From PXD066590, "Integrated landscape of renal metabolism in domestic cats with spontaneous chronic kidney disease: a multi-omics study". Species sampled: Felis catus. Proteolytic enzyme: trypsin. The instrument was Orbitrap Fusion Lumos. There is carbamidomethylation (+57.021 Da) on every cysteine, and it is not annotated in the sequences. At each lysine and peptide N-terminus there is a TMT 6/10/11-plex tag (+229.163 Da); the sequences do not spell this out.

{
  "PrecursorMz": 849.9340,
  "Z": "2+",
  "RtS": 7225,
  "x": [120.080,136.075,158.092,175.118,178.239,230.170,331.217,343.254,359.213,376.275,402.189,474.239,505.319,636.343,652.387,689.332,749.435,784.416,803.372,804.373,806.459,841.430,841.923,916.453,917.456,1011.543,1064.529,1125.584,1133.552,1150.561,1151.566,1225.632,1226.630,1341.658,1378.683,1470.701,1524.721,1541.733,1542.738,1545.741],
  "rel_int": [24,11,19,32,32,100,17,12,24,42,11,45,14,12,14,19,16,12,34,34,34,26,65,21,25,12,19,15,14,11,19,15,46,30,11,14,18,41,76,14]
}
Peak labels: {"175.12": "y1", "636.34": "y5", "1225.63": "y10", "359.21": "b1", "474.24": "b2", "689.33": "b4", "803.37": "b5", "916.45": "b6", "1150.56": "b8", "158.09": "y1-NH3", "331.22": "a1", "841.43": "p-NH3^2+", "120.08": "imm F", "230.17": "intact tag", "804.37": "b5 isotope"}
Candidate peptides: {"EDTNNLFSVQFR": 0.99}
Calculated monoisotopic mass: 1697.8576 Da; Error: -2.4 ppm; Backbone bonds with an ion: 8 of 11; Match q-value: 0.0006; Protein: Pitrilysin metalloproteinase 1 (PITRM1, A0ABI7Z466); Position in protein: 80-91